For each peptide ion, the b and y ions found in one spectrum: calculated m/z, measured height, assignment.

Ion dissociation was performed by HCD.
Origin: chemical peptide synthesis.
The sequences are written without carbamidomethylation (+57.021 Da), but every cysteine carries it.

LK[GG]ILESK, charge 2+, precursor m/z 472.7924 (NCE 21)
147.113   11 y1 / 234.145   100 y2 / 356.229   42 b2 / 363.187   22 y3 / 469.313   22 b3 / 476.271   28 y4 / 582.397   16 b4 / 589.356   98 y5 / 711.440   67 b5 / 798.472   9 b6 /
831.493   21 y6

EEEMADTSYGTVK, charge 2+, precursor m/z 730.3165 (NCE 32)
147.113   17 y1 / 246.181   9 y2 / 259.092   37 b2 / 347.229   6 y3 / 388.135   32 b3 / 404.250   23 y4 / 519.176   3 b4 / 567.314   21 y5 / 654.346   32 y6 / 755.393   43 y7 /
870.420   75 y8 / 941.457   100 y9 / 1072.498   45 y10 / 1201.541   24 y11

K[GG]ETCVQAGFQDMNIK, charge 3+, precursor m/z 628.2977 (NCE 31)
147.113   21 y1 / 260.197   9 y2 / 317.137   9 b4^2+ / 366.671   22 b5^2+ / 372.188   19 b2 / 374.240   18 y3 / 374.687   7 y6^2+ / 430.700   16 b6^2+ / 448.221   8 y7^2+ / 466.219   11 b7^2+ /
505.280   32 y4 / 620.307   54 y5 / 633.266   100 b4 / 732.334   85 b5 / 748.366   88 y6 / 860.393   27 b6 / 895.434   36 y7 / 931.430   11 b7 / 952.456   92 y8 / 988.452   23 b8 /
1023.493   82 y9 / 1135.520   8 b9 / 1151.551   6 y10

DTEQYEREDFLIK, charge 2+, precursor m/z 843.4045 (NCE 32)
147.113   79 y1 / 217.082   11 b2 / 260.197   75 y2 / 346.124   6 b3 / 373.281   13 y3 / 474.183   10 b4 / 520.349   38 y4 / 526.220   4 b8^2+ / 583.733   28 b9^2+ / 606.817   2 y9^2+ /
635.376   4 y5 / 637.246   4 b5 / 657.268   15 b10^2+ / 670.846   12 y10^2+ / 713.810   6 b11^2+ / 735.367   6 y11^2+ / 764.419   4 y6 / 766.289   3 b6 / 785.891   30 y12^2+ / 920.520   9 y7 /
922.390   6 b7 / 1049.563   7 y8 / 1051.433   12 b8 / 1166.460   100 b9 / 1212.626   10 y9 / 1313.528   77 b10 / 1340.684   5 y10 / 1426.612   95 b11 / 1469.727   2 y11 / 1539.696   30 b12

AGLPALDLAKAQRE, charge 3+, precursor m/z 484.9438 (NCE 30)
129.066   2 b2 / 148.060   1 y1 / 242.150   5 b3 / 316.180   2 y5^2+ / 351.698   1 y6^2+ / 408.240   6 y7^2+ / 432.220   2 y3 / 465.754   4 y8^2+ / 503.257   11 y4 / 522.296   16 y9^2+ /
557.814   24 y10^2+ / 606.341   100 y11^2+ / 631.352   8 y5 / 662.883   2 y12^2+ / 691.394   3 y13^2+ / 702.389   8 y6 / 815.473   5 y7 / 930.500   6 y8 / 1043.584   3 y9 / 1114.621   1 y10

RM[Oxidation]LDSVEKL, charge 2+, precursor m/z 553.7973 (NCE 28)
132.102   2 y1 / 260.197   31 y2 / 345.687   2 y6^2+ / 389.239   8 y3 / 488.250   3 b8^2+ / 532.255   15 b4 / 575.340   7 y5 / 619.287   11 b5 / 690.367   9 y6 / 718.355   46 b6 /
847.398   100 b7 / 975.493   4 b8

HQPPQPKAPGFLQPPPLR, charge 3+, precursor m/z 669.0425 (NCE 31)
175.119   7 y1 / 241.658   1 y4^2+ / 266.125   76 b2 / 290.184   10 y5^2+ / 363.178   2 b3 / 385.256   3 y3 / 442.741   4 b8^2+ / 482.309   11 y4 / 561.327   5 y10^2+ / 579.361   77 y5 /
588.289   16 b5 / 596.846   1 y11^2+ / 707.420   15 y6 / 709.419   7 y13^2+ / 713.883   3 b13^2+ / 820.504   7 y7 / 821.975   6 y15^2+ / 870.501   100 y16^2+ / 884.474   5 b8 / 967.572   3 y8 /
1024.594   5 y9 / 1121.647   36 y10 / 1192.684   8 y11 / 1417.831   9 y13